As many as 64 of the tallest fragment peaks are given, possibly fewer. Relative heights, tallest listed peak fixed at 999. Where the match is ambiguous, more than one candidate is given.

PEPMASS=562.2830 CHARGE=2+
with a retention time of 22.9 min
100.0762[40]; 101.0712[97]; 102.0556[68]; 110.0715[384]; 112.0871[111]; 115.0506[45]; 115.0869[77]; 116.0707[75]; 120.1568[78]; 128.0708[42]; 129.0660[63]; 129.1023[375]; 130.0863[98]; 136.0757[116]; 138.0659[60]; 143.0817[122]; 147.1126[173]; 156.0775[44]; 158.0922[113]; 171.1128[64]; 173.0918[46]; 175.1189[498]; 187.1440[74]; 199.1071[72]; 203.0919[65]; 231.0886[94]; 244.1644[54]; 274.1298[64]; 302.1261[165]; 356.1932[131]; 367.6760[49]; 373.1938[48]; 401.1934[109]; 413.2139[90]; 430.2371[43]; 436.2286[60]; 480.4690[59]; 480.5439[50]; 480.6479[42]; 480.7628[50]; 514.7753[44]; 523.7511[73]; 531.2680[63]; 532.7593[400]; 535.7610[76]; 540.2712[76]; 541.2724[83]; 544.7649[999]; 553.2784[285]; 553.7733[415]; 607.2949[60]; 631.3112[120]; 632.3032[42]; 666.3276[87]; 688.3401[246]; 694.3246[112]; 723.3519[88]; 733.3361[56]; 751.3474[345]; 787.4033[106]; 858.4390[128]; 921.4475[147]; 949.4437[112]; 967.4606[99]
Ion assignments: 175.12 y1 +R, 430.24 y4 +APS, 631.31 y7 +GGS, 688.34 y8 +G, 787.40 y9 +V, 858.44 y10 +A, 436.23 b4, 607.29 b7 +GGG, 694.32 b8 +S, 949.44 b11 +APS, 158.09 y1-NH3, 413.21 y4-NH3, 666.33 a8, 921.45 a11, 553.28 precursor-H2O^2+, 553.77 precursor-NH3^2+, 356.19 internal QAVG, 101.07 imm(Q), 110.07 imm(H), 112.09 imm(R-NH3)
Putative IDs:
* HQAVGGGSAPSR | high
Mods: none
Elemental formula: C45H74N18O16
Theoretical neutral mass: 1122.5530 Da
Error: -1.4 ppm
Matched intensity: 40%
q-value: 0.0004
Species: Drosophila melanogaster
Observed mass: 1122.551 Da

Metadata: This sample is of Drosophila melanogaster origin. The protein sample was treated with trypsin for digestion. Instrument used: Q Exactive. Fragmentation used: HCD.